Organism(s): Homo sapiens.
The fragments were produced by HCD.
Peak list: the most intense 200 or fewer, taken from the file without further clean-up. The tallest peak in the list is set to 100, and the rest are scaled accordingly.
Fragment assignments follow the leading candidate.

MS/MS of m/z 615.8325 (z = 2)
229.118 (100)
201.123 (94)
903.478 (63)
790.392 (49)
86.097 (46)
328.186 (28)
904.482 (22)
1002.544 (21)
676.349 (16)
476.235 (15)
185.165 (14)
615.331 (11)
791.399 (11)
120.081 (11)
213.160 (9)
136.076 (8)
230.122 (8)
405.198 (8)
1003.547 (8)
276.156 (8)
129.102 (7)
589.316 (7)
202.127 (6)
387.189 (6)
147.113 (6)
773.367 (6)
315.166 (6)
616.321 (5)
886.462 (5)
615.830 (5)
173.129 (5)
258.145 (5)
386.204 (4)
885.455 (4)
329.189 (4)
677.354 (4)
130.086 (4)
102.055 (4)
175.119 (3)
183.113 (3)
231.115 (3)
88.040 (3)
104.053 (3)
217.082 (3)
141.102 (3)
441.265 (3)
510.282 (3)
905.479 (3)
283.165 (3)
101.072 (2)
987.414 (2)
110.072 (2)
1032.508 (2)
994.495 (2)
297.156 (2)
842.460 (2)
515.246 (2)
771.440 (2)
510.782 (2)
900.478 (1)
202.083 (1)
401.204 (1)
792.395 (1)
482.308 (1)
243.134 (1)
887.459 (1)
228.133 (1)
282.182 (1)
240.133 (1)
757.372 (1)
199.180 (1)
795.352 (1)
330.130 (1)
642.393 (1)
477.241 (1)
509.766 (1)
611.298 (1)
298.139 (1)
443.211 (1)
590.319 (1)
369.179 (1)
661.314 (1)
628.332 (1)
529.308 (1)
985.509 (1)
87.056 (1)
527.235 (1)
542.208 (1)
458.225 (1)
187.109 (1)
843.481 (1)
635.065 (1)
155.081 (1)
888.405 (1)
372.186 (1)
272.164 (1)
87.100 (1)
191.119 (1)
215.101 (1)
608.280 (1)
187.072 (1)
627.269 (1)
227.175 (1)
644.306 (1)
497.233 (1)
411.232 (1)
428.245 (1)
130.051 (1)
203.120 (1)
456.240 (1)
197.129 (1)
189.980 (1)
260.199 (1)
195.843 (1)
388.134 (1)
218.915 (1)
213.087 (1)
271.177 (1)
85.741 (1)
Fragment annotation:
229.118,b2
201.123,a2
903.478,y8
790.392,y7
86.097,imm(L/I)
328.186,b3
904.482,y8 M+1
1002.544,y9
676.349,y6
476.235,y4
185.165,internal-LV-CO
791.399,y7 M+1
213.160,internal-LV
230.122,b2 M+1
405.198,y3
1003.547,y9 M+1
276.156,y2
129.102,y1-H2O
589.316,y5
202.127,a2 M+1
387.189,y3-H2O
147.113,y1
773.367,y7-NH3
315.166,internal-LNS
886.462,y8-NH3
615.830,precursor^2
258.145,y2-H2O
386.204,internal-NSLA
885.455,y8-H2O
329.189,b3 M+1
677.354,y6 M+1
130.086,y1-NH3
102.055,imm(E)
88.040,a1
441.265,b4
905.479,y8 M+2
297.156,internal-LNS-H2O
202.083,internal-NS
401.204,internal-SLAE
887.459,y8-NH3 M+1
228.133,internal-LN
330.130,internal-AEE
477.241,y4 M+1
443.211,internal-LAEE
590.319,y5 M+1
985.509,y9-NH3
87.056,imm(N)
458.225,y4-H2O
87.100,imm(L/I) M+1
Proposed sequence: DLVLNSLAEEK
Posterior probability: 99%
Modified residues: none; Elemental formula: C53H91N13O20; Theoretical neutral mass: 1229.6503 Da; Precursor error: +0.1 ppm; Explained intensity: 83%; Species: Homo sapiens; Precursor neutral mass: 1229.650 Da